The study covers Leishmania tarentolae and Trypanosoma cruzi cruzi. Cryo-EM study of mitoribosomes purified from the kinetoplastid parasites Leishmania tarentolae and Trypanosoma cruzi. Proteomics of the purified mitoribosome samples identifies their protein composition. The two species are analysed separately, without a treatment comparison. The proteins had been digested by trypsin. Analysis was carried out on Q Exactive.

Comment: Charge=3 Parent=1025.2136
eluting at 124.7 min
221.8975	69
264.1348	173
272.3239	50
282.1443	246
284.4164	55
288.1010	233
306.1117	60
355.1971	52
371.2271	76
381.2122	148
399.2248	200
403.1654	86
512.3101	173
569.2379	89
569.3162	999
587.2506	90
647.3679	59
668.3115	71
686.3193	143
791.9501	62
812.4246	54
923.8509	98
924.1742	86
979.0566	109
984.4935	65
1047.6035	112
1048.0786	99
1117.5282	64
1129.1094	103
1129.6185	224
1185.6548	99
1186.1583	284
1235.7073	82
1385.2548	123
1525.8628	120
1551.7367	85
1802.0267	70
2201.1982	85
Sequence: SSMPTTVLYHGDQLGPRPLIILDHSVAR (90%)
Molecular formula: C136H221N39O40S; Calculated mass: 3072.6179 Da; Intensity explained: 51%; Backbone bonds with an ion: 8 of 27; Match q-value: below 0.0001; Organism: Leishmania tarentolae
Peak labels:
m/z 569.3162: y5
m/z 288.1010: b3-H2O
m/z 1129.6185: y20^2 13C
m/z 399.2248: y7^2
m/z 512.3101: y9^2
m/z 686.3193: b7-H2O
m/z 979.0566: y18^2
m/z 1129.1094: y20^2
m/z 1185.6548: y21^2
m/z 587.2506: b6-H2O
m/z 403.1654: b4
m/z 1117.5282: b10
m/z 306.1117: b3